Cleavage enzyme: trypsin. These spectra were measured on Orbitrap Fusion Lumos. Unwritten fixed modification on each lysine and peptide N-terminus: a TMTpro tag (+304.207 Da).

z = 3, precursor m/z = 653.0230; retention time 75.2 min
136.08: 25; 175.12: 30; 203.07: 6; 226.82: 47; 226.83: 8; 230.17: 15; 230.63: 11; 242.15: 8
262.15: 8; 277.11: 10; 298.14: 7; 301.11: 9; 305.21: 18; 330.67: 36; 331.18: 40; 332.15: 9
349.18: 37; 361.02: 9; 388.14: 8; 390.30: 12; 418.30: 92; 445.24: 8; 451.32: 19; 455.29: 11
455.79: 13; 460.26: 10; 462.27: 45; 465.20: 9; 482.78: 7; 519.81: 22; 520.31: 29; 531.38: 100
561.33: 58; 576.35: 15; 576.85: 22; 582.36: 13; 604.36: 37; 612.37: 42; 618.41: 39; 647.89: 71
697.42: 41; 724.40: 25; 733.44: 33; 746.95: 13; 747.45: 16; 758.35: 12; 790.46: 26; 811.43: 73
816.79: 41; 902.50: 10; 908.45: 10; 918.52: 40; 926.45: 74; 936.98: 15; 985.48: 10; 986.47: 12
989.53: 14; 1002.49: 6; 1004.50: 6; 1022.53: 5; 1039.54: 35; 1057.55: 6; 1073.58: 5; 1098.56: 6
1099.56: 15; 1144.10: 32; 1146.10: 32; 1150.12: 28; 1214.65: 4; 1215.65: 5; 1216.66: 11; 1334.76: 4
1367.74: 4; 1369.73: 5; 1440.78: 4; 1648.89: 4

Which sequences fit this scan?
LISN[Deamidated]GQLDSYVISSR (confidence 99%)

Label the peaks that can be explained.
175.12: y(1) +R | 262.15: y(2) +S | 349.18: y(3) +S | 462.27: y(4) +I | 561.33: y(5) +V | 724.40: y(6) +Y | 811.43: y(7) +S | 926.45: y(8) +D | 1039.54: y(9) +L | 418.30: b(1) +L | 531.38: b(2) +I | 618.41: b(3) +S | 733.44: b(4) +N[Deamidated] | 790.46: b(5) +G | 918.52: b(6) +Q | 331.18: y(3)-H2O | 332.15: y(3)-NH3 | 445.24: y(4)-NH3 | 908.45: y(8)-H2O | 1215.65: b(9)-H2O | 390.30: a(1) | 203.07: SN[Deamidated] internal | 242.15: QL internal | 301.11: N[Deamidated]GQ internal | 388.14: SN[Deamidated]GQ internal | 465.20: DSYV internal | 136.08: Imm-Y | 305.21: whole tag

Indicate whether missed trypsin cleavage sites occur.
Missed cleavages: none.

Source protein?
Predicted Zn-dependent protease (Bd0699, Q6MPY9), residues 315 to 329.